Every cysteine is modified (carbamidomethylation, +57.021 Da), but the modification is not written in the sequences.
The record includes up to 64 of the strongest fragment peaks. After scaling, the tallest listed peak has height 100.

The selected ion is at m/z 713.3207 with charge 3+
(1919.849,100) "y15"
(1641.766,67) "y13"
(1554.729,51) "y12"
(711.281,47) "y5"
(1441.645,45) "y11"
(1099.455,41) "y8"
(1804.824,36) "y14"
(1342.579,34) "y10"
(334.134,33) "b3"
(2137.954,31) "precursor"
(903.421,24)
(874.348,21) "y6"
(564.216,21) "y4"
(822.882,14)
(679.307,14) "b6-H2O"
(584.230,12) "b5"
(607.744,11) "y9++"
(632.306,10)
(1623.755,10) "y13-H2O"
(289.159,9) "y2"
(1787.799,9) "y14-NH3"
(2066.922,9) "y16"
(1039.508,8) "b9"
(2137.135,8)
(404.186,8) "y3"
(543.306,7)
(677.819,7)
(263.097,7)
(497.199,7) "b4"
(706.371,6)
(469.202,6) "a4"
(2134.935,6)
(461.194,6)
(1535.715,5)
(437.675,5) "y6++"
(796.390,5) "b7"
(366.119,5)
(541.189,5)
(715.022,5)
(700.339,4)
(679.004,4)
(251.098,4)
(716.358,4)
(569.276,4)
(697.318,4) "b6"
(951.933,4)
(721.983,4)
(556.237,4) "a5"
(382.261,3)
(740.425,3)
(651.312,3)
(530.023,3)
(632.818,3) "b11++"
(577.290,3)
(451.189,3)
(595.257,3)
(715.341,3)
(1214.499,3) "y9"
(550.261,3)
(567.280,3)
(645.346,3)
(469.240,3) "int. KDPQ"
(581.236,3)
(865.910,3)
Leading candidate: AFDYSLVKDPQYFCDNR (99%)
Chemical formula: C96H136N24O30S
Calculated mass: 2136.9575 Da
Precursor error: -8.0 ppm
Bonds covered: 14 of 16
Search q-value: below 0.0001
Observed mass: 2136.940 Da
Residues the ladder does not order: P10-Q11, N16-R17

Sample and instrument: Digestion protease: trypsin.